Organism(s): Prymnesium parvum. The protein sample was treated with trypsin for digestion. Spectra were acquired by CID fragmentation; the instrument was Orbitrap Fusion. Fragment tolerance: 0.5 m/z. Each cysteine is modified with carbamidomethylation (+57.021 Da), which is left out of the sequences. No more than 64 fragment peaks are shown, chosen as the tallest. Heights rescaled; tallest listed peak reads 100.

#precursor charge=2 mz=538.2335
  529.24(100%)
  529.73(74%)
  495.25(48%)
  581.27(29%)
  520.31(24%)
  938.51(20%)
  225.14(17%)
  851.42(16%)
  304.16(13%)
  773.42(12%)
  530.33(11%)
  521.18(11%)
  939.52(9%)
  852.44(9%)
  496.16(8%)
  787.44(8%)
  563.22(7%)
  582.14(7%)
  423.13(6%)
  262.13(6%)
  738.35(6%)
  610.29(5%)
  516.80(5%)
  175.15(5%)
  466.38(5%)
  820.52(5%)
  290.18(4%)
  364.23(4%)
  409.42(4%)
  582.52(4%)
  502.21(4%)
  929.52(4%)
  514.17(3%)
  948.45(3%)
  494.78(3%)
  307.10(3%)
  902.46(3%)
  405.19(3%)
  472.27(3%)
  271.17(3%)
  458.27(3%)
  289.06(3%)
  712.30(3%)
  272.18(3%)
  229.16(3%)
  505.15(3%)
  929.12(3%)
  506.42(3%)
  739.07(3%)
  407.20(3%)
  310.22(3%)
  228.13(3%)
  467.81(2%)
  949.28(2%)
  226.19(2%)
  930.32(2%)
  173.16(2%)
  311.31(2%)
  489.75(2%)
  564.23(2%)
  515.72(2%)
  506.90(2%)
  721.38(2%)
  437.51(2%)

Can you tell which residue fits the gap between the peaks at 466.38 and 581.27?
Measured gap 114.89 versus residue mass 115.03: a match to aspartate (D).

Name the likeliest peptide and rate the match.
- HSLQDMGCK 99%

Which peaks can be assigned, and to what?
529.24 precursor-H2O^2 | 495.25 y4 | 581.27 b5 | 938.51 y8 | 225.14 b2 | 851.42 y7 | 939.52 y8 isotope | 852.44 y7 isotope | 496.16 y4 isotope | 563.22 b5-H2O | 582.14 b5 isotope | 738.35 y6 | 610.29 y5 | 466.38 b4 | 290.18 y2-NH3 | 364.23 y3 | 929.52 b8 | 307.10 y2 | 712.30 b6 | 310.22 a3 | 721.38 y6-NH3